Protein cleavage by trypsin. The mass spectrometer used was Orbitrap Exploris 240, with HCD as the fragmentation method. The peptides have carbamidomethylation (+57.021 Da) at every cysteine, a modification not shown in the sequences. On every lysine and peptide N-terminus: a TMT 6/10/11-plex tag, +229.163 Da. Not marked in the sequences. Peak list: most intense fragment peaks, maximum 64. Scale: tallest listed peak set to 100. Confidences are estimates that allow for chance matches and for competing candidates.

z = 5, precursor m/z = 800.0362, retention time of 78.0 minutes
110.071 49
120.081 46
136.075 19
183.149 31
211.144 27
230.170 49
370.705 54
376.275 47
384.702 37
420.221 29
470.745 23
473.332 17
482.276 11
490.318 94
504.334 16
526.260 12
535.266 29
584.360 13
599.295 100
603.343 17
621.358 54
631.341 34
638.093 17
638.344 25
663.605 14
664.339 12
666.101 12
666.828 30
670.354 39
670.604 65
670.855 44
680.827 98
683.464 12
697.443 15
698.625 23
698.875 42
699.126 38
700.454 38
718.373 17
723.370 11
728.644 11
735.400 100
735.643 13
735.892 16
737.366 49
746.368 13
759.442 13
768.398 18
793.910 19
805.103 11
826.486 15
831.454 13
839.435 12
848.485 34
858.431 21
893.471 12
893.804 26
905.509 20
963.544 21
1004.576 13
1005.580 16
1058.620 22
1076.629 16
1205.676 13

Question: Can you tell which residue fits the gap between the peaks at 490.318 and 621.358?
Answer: The gap amounts to 131.040; the matching residue is methionine (M) at residue mass 131.040.

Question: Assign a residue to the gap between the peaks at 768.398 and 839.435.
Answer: The residue mass of alanine (A) is 71.037, which matches the gap of 71.037.

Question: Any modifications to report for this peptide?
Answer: Modifications to report: none.

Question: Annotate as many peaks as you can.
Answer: y4 = 735.400, b8++ = 599.295, b9++ = 680.827, y2 = 490.318, y3 = 621.358, b10++ = 737.366, intact tag = 230.170, immonium H = 110.071, y1 = 376.275, immonium F = 120.081, b4++ = 384.702, b3 = 631.341, y5 = 848.485, int. PL-CO = 183.149, b7++ = 535.266, b5++ = 420.221, int. PL = 211.144, b18+++ 13C = 893.804, b6++ = 470.745, y7 = 1058.620, b12++ = 858.431, int. PEKIHE = 963.544, immonium Y = 136.075, b11++ = 793.910, b4 = 768.398, y8++ = 603.343, y4-NH3 = 718.373, int. PEKI = 697.443, int. PEK = 584.360, y5-NH3 = 831.454, b7-H2O++ = 526.260, b18+++ = 893.471, b5 = 839.435

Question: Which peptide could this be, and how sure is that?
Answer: TNWHATEQYIIEPEKIHELFPLLNMNK - 99%

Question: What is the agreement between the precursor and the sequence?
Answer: The calculated m/z is 800.0390, so the error is -3.5 ppm.

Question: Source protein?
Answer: Dimethylglycine dehydrogenase, mitochondrial (Dmgdh, Q9DBT9), residues 147 to 173.

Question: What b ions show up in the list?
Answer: b3, b4, b5, b6, b7, b8, b9, b10, b11, b12 and b18.

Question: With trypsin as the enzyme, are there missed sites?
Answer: 1 (after K15).